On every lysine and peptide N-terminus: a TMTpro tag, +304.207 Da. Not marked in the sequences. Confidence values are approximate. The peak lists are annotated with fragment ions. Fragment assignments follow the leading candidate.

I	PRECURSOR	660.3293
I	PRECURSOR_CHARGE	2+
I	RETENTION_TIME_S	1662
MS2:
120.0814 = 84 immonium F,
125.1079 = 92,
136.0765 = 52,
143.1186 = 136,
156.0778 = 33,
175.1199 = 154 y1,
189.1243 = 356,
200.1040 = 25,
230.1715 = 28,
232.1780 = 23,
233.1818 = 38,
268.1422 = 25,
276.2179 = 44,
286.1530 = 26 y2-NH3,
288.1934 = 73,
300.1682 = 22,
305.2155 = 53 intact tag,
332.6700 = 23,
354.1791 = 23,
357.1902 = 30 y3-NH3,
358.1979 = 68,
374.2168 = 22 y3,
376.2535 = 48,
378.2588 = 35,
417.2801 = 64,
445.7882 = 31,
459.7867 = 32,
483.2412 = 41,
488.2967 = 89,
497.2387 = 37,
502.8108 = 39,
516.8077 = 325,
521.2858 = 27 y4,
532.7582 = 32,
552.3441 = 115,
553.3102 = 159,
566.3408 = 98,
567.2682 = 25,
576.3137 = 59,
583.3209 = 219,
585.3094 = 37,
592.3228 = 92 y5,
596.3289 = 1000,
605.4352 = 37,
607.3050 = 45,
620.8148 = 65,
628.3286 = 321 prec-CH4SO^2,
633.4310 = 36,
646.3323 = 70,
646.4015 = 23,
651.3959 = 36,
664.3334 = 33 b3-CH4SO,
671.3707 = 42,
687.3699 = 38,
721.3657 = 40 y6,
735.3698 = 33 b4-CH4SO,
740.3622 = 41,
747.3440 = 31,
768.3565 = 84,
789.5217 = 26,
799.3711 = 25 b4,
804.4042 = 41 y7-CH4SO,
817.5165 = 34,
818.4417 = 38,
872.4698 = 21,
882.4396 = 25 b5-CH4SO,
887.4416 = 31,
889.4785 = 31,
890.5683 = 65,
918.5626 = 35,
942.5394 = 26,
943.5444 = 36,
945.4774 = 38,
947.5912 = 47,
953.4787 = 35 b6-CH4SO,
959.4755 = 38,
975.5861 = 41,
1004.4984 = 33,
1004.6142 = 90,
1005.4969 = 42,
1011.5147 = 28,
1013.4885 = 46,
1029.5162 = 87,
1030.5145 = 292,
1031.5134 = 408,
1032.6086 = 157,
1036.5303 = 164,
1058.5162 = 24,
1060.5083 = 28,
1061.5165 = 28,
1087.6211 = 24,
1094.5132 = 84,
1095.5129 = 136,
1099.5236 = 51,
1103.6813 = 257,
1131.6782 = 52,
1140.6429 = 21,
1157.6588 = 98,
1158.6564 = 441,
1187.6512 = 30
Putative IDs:
* M(+15.99)M(+15.99)EAFAQR	90%
Modified residues: oxidation on M1 and oxidation on M2
Chemical formula: C49[13C]7H91N13[15N]2O17S2
Mass error: +8.0 ppm
Intensity explained: 13%
Cleavages seen: 5 of 7
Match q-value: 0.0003
Residues the ladder does not order: M1-M2, A6-Q7

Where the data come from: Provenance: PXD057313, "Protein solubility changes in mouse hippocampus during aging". The sample originates from Mus musculus. Conditions of this sample: run type: fraction series; material: hippocampus; fraction: 27. Digestion was done with trypsin. Acquisition: HCD on Orbitrap Exploris 480.